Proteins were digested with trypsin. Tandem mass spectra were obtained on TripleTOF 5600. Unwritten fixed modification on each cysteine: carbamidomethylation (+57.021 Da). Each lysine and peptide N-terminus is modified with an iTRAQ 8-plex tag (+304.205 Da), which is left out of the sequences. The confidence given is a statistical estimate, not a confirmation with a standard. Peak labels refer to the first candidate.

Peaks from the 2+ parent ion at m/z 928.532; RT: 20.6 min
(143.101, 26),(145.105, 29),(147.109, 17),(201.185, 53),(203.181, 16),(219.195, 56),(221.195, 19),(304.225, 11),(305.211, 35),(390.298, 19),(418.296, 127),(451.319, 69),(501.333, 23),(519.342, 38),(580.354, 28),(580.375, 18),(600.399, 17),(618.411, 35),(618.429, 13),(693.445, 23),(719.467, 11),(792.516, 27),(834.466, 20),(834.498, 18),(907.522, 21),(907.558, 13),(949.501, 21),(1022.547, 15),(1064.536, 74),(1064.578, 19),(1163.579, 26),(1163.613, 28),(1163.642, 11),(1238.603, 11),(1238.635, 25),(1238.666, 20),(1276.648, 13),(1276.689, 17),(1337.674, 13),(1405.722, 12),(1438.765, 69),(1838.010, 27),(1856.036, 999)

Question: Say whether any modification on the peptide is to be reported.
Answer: No modifications to list.

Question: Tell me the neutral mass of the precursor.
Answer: Taking the proton mass 1.00728 off the m/z and then multiplying by 2 gives 1855.049 Da.

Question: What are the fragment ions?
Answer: precursor = 1856.036; b1 = 418.296; b7 = 1064.536; y10 = 1438.765; y1 = 451.319; b2 = 519.342; tag ion = 305.211; b3 = 618.411; b8 = 1163.613; y2 = 580.354; y4 = 792.516; y8 = 1238.635; y3 = 693.445; b2-H2O = 501.333; b6 = 949.501; a1 = 390.298; b5 = 834.498; b9 = 1276.689; b3-H2O = 600.399; y6 = 1022.547; b10 = 1405.722; b4 = 719.467

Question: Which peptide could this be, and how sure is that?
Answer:
  LTVTDDDVIEK, probability 99%